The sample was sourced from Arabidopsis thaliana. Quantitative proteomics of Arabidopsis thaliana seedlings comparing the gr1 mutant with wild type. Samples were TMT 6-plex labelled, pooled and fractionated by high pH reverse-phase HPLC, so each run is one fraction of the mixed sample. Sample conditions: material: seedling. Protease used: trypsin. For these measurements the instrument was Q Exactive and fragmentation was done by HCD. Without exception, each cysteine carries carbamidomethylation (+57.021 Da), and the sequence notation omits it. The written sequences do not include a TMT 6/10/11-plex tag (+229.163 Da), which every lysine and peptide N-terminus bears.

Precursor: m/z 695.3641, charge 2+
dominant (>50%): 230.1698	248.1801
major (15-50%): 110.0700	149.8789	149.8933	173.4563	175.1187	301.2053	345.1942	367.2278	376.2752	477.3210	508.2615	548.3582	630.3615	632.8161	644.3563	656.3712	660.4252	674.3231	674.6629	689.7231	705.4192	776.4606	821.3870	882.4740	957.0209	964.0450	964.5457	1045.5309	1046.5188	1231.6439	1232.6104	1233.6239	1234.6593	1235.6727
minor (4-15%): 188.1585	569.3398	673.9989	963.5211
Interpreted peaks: 175.1187 = y1, 569.3398 = y5, 656.3712 = y6, 882.4740 = y8, 1045.5309 = y9, 345.1942 = b1, 508.2615 = b2, 821.3870 = b5, 230.1698 = whole tag
Best candidate: DYPESPPTVR
Confidence: firm, 98%
Other contenders: -
Modifications: only the fixed ones
Elemental formula: C59[13C]4H97N14[15N]O20
Theoretical neutral mass: 1388.7139 Da
Bond coverage: 5 of 9
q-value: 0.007
Residues whose order the peaks leave open: P3-E4, P6-V9